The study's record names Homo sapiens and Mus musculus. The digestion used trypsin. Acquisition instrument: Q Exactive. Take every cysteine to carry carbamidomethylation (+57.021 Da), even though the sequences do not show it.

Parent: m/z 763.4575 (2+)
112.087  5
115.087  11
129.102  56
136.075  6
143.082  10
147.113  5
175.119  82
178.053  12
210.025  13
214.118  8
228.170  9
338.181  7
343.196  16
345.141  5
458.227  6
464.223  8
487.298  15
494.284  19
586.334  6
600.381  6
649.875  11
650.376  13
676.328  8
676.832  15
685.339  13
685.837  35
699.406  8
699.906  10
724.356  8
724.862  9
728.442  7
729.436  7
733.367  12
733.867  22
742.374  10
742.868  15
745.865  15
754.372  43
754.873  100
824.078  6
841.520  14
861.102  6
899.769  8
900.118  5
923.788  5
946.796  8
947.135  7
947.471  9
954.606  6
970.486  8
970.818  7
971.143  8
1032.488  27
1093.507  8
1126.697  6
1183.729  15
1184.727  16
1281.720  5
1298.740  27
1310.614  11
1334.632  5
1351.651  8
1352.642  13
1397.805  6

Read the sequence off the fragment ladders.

Given a precursor m/z of 763.4575 and a charge of 2+, the neutral mass equals 1524.900 Da.

The y ions, taken from the C-terminus, build up from water plus a proton (19.018):
y1 175.119: +156.101 = R
y ion 487.298: +312.179 = a gap of unknown composition
y ion 600.381: +113.083 = L/I
y ion 728.442: +128.061 = Q
y ion 841.520: +113.078 = L/I
y ion 954.606: +113.086 = L/I
y ion 1126.697: +172.091 = a gap that could be A + T
y ion 1183.729: +57.032 = G
y ion 1298.740: +115.011 = a mass that would fit D
y ion 1397.805: +99.065 = V
Last y -> MH+ (whole peptide): 128.10 = K

b series, read from the N-terminus, starting from a proton (1.007):
b2 228.170: +227.163 = a gap that could be K + V
b3 343.196: +115.026 = a mass that would fit D

The steps fix KV<115.026>G<172.091>LLQL<312.179>R, where a mass stands for residues that they leave open. L = Leu or Ile.

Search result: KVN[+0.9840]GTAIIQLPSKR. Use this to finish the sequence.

The gap of 115.026 is N[+0.9840], calculated 115.027.
The gap of 172.091 is TA, calculated 172.085.
The gap of 312.179 is PSK, calculated 312.180.
Calculated mass 1524.899 Da; observed 1524.900 Da.

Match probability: 99%
Peaks accounted for:
* 112.087 = Imm-R-17
* 175.119 = y1
* 228.170 = b2
* 343.196 = b3
* 345.141 = N[+0.9840]GTA internal
* 487.298 = y4
* 600.381 = y5
* 649.875 = y12^2+
* 650.376 = y12^2+ M+1
* 699.406 = y13^2+
* 699.906 = y13^2+ M+1
* 728.442 = y6
* 841.520 = y7
* 954.606 = y8
* 1126.697 = y10
* 1183.729 = y11
* 1184.727 = y11 M+1
* 1281.720 = y12-17
* 1298.740 = y12
* 1397.805 = y13